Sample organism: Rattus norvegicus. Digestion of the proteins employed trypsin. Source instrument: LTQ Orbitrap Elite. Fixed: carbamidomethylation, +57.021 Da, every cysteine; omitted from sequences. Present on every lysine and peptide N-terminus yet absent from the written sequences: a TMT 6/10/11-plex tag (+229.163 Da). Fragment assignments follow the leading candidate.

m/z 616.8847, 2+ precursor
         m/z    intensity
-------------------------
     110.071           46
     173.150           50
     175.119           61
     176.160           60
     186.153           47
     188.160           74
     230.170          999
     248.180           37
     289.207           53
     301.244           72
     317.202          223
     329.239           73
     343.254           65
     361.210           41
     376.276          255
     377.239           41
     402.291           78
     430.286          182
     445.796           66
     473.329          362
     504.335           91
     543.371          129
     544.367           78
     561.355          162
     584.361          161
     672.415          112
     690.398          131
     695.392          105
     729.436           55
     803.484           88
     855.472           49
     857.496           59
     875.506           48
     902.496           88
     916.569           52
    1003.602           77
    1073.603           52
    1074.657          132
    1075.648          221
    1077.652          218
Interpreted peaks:
y1: 376.28
y2: 504.34
y3: 561.36
y4: 690.40
y5: 803.48
y6: 916.57
b1: 317.20
b2: 430.29
b3: 543.37
b4: 672.42
b5: 729.44
b6: 857.50
a1: 289.21
a2: 402.29
cleaved tag: 230.17
Call: SLLEGQK (confident, 99%)
Modified residues: only the fixed ones
Formula: C49[13C]8H99N11[15N]2O16
Calculated monoisotopic mass: 1231.7542 Da
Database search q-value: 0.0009
Protein's organism: Rattus norvegicus
Stretches of unproven order: none